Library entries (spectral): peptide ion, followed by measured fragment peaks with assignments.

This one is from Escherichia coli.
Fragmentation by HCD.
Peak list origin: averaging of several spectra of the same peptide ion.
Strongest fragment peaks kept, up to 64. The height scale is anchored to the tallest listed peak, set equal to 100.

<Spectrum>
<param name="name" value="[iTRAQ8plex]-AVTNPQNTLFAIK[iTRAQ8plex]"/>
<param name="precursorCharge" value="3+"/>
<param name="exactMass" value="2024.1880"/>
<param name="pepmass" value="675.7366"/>
<mzs>101.0722 102.0564 104.0541 110.0725 126.0926 136.0770 139.0877 141.0943 141.1036 143.1008 143.1106 145.1014 145.1110 147.1099 149.1177 157.0989 159.0929 161.1118 163.0994 163.1123 166.1029 169.0984 169.1355 175.1207 185.0941 197.1301 198.0892 201.1850 203.1856 205.1923 213.0889 216.0995 219.1951 221.1963 223.2027 226.1205 259.0944 305.2116 323.2232 340.1637 376.2493 394.2356 423.2021 440.2833 451.3191 452.3299 469.7939 475.3202 526.3389 548.3740 550.3875 556.8057 558.3604 564.4055 565.8127 566.3423 576.3697 610.3824 635.4422 666.9244 690.4124 782.5135 915.5314 1046.6050</mzs>
<intensities>17.55 9.63 15.00 48.75 9.06 12.29 16.11 13.18 15.84 21.06 9.45 27.20 17.41 24.98 21.23 9.64 11.30 11.55 10.57 14.54 20.29 9.34 11.51 21.90 22.90 10.58 10.94 79.10 24.61 31.59 34.79 19.54 68.46 18.79 25.20 28.88 10.21 32.42 30.08 16.54 34.35 10.58 13.44 13.85 100.00 11.57 10.34 24.54 15.70 38.43 12.93 13.31 9.77 24.51 11.41 11.92 14.59 42.36 19.23 21.09 65.92 30.52 15.42 17.33</intensities>
<annotation>"imm(Q)" "" "" "" "" "" "" "" "" "" "" "" "" "" "" "" "" "" "" "" "" "" "" "" "" "" "" "" "" "" "" "" "" "" "" "" "" "tag ion" "" "int NPQ" "b1" "" "" "" "y1" "y1 isotope" "" "b2" "" "a3" "" "" "b3-H2O" "y2" "" "" "b3" "" "y3" "" "b4" "y4" "b6" ""</annotation>
</Spectrum>
Confidence in the match: confident

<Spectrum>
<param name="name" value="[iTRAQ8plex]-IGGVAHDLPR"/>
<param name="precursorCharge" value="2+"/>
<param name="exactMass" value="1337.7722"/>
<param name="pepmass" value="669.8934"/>
<mzs>101.0718 110.0720 139.0872 141.0938 141.1032 143.1015 145.1008 145.1103 147.1093 149.1172 157.0981 159.1047 161.1113 163.0987 163.1118 165.1183 166.1024 175.1198 201.1840 203.1844 205.1912 212.1400 219.1944 221.1952 223.2018 253.0944 255.1462 272.1727 304.2274 305.2098 324.1312 385.2576 390.3004 404.2788 418.2955 433.2710 451.3175 475.3177 477.7698 500.2858 522.3555 532.3406 537.2437 631.4076 637.3420 648.3601 650.3292 702.4440 708.3824 743.4194 762.4064 864.4703 875.4880 880.4803 921.4947 931.4794 954.5327 1022.5775 1034.5792 1120.5988 1192.6746 1194.6875 1196.6808 1198.6934</mzs>
<intensities>7.76 47.63 18.80 15.37 9.22 21.70 20.61 19.82 23.08 16.56 11.20 8.85 7.81 11.20 11.18 8.54 18.66 42.65 47.24 17.81 21.08 7.52 28.93 9.40 11.27 11.91 24.66 32.35 14.27 27.76 10.13 100.00 13.44 8.42 50.73 9.64 16.56 8.99 26.22 8.70 8.14 10.94 11.22 10.52 7.39 10.72 13.38 12.63 11.24 8.43 43.77 10.85 16.39 7.65 77.78 12.15 20.75 13.64 92.92 11.67 8.70 10.79 11.23 7.48</intensities>
<annotation>"" "imm(H)" "" "" "" "" "" "" "" "" "int GV" "" "" "" "" "" "" "y1" "" "" "" "" "" "" "" "int HD" "y2-NH3" "y2" "" "tag ion" "int AHD" "y3" "a1" "" "b1" "" "" "b2" "b7²⁺" "y4" "" "b3" "" "b4" "y5" "" "" "b5" "y6" "" "" "y8" "" "" "y9" "" "b7" "" "" "" "" "" "" ""</annotation>
</Spectrum>
Confidence in the match: confident

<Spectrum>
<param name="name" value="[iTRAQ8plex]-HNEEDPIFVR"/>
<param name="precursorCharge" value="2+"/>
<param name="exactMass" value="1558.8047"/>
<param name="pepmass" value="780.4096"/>
<mzs>110.0721 129.1032 139.0874 141.0938 141.1033 143.1006 143.1104 145.1008 145.1109 147.1094 149.1172 157.0982 158.0932 159.1050 161.1117 163.0990 163.1121 165.1187 166.1028 175.1200 183.1506 188.1110 201.1843 203.1847 205.1915 211.1454 215.1222 219.1509 219.1946 221.1954 223.2019 233.1331 251.1438 304.1706 305.2111 323.2216 358.2143 362.1761 404.2321 414.2763 415.2042 421.2579 433.2167 442.2710 451.3180 465.2179 513.7425 522.3558 544.2461 556.3129 562.2570 562.3331 614.3710 625.2292 631.3966 651.3998 711.2440 762.4314 875.4662 929.4285 1118.5582 1255.6152 1342.6379 1417.7144</mzs>
<intensities>9.26 4.34 12.50 9.32 7.04 16.49 6.62 16.59 13.16 15.90 14.51 4.62 3.00 4.03 5.49 4.60 7.07 4.79 7.78 24.52 5.82 10.57 53.82 17.63 20.84 6.33 3.32 4.70 51.29 16.77 19.14 6.18 6.00 4.12 19.18 3.93 5.61 2.66 5.13 8.41 4.65 2.68 3.30 16.53 28.48 3.73 3.95 21.94 8.98 5.08 8.85 2.89 5.40 3.44 100.00 5.40 2.77 30.82 2.99 21.34 9.39 28.11 4.99 2.71</intensities>
<annotation>"imm(H)" "" "" "" "" "" "" "" "" "" "" "" "y1-NH3" "" "" "" "" "" "" "y1" "" "" "" "" "" "" "" "" "" "" "" "" "" "" "tag ion" "" "int PIF" "" "y3-NH3" "a1" "" "y3" "" "b1" "" "b5²⁺" "b6²⁺" "" "" "b2" "" "" "y5-NH3" "" "y5" "" "" "" "y7" "b5" "y9" "" "" ""</annotation>
</Spectrum>
Confidence in the match: confident

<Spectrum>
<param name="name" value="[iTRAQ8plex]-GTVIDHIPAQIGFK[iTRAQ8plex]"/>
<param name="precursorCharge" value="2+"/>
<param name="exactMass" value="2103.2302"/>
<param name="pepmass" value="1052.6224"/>
<mzs>103.0587 110.0723 139.0876 141.0947 141.1035 143.1020 143.1114 145.1013 145.1109 147.1097 149.1176 161.1117 163.0990 163.1122 166.1029 175.1212 201.1850 203.1847 205.1917 219.1951 221.1959 223.2027 251.1505 259.0954 261.1027 297.1578 305.2117 323.2236 362.2357 410.2408 419.2577 420.2461 433.2706 443.2403 445.2694 451.3197 463.2843 464.2720 534.3577 544.3410 562.3516 598.3877 655.4114 674.3651 675.4450 736.4124 746.4210 760.4338 768.5000 790.4653 899.5284 900.5262 927.5248 1012.6098 1035.5497 1040.6113 1064.6440 1177.7180 1314.7847 1315.7629 1336.7494 1693.7068 1800.0245 1802.0388</mzs>
<intensities>5.27 34.67 16.63 10.42 13.10 23.40 7.02 29.88 14.43 24.56 19.36 6.63 14.67 13.84 21.40 7.79 72.90 21.52 30.15 65.48 15.60 21.03 5.80 18.54 5.05 21.64 35.72 18.04 23.91 6.11 6.33 5.60 5.78 5.93 8.10 70.12 41.06 9.44 16.36 9.27 44.02 5.87 39.94 5.51 30.32 5.25 5.36 15.77 7.14 92.48 9.02 13.98 100.00 18.10 7.59 57.62 84.96 5.08 7.57 8.58 6.30 5.09 14.70 13.70</intensities>
<annotation>"" "imm(H)" "" "" "" "" "" "" "" "" "" "" "" "" "" "" "" "" "" "" "" "" "int HI" "" "" "int PAQ" "tag ion" "" "b1" "int IPAQ" "" "" "" "" "b2-H2O" "y1" "b2" "" "a3" "b3-H2O" "b3" "y2" "y3" "" "b4" "" "" "" "y4" "b5" "a6" "" "b6" "a7" "" "b7" "y7" "y8" "y9" "" "b10" "" "" ""</annotation>
</Spectrum>
Confidence in the match: confident

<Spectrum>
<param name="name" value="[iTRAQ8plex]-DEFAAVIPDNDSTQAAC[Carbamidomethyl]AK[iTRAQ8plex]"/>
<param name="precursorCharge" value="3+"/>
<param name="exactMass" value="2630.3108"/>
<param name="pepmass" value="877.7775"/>
<mzs>101.0721 110.0724 133.0444 139.0877 141.0938 141.1035 143.1010 145.1015 145.1108 147.1098 149.1176 157.0981 158.0824 159.1048 160.0888 161.1118 162.0958 163.0992 163.1125 165.1187 166.1028 175.1204 188.1116 201.1849 203.1852 205.1921 213.0889 219.1955 221.1961 223.2027 225.1973 253.1917 259.0954 305.2115 323.2232 327.1331 384.1997 418.2968 420.2383 442.1584 451.3180 522.3556 549.2850 630.2350 644.3309 682.3934 696.3511 743.4316 753.4242 767.3877 824.4662 837.4171 838.4290 862.4556 879.4842 909.4932 936.4946 937.4979 1050.5801 1338.7006 1449.7152 1450.7330 1451.7610 1581.7363</mzs>
<intensities>6.54 26.12 7.30 24.40 7.43 19.52 23.68 19.18 13.33 26.98 19.51 13.10 6.46 6.51 16.02 8.04 7.75 23.45 12.90 14.71 49.90 29.10 7.24 63.18 14.81 24.10 15.67 70.12 17.83 15.92 19.26 7.78 18.24 24.06 19.47 6.51 7.70 25.17 27.76 29.49 60.21 28.37 15.47 6.22 12.88 28.44 19.02 100.00 33.18 37.40 30.66 6.68 73.19 14.78 50.00 6.32 7.68 75.63 55.47 12.33 13.92 16.86 14.06 12.88</intensities>
<annotation>"imm(Q)" "" "imm(C(cam))" "" "" "" "" "" "" "" "" "" "" "" "" "" "" "" "" "" "" "" "" "" "" "" "" "" "" "" "" "" "" "tag ion" "" "int PDN" "" "" "b1" "int PDND" "y1" "y2" "b2" "int PDNDST" "" "y3" "b3" "" "y4" "b4" "y5" "" "b5" "" "" "a6" "" "b6" "b7" "" "" "" "" "y12"</annotation>
</Spectrum>
Confidence in the match: confident